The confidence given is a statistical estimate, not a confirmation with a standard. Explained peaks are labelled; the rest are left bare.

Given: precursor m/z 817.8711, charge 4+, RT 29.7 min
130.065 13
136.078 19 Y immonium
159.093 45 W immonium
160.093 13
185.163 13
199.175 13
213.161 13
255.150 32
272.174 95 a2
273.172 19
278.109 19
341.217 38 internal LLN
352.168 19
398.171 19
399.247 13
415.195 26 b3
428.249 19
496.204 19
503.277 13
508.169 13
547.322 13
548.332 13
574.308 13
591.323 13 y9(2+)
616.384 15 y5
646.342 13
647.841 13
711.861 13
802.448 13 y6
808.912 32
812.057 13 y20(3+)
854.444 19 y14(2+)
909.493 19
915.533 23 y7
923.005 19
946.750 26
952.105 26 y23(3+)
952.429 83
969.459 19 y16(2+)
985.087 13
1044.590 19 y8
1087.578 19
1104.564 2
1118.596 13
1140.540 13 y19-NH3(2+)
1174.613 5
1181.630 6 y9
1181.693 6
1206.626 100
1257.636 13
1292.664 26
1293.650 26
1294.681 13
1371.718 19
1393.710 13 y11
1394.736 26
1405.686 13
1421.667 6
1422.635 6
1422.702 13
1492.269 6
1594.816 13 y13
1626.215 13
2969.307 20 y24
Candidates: {"WLDPC(cam)YHQAC(cam)DDLSNPDHEIWLLNTR": "90%"}
Elemental formula: C143H206N40O45S2
Backbone bonds with an ion: 12 of 25
Order not shown by the fragments: W1-L2, P4-Y6, H7-C10, S14-N15, P16-D17, L22-R26

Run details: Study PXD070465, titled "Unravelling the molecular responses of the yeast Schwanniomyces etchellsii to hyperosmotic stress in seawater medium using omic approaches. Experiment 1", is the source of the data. The sample: organism: Schwanniomyces etchellsii; strain: CECT 11406; material: yeast cells. For digestion, trypsin was used. Analysis was carried out on TripleTOF 6600+.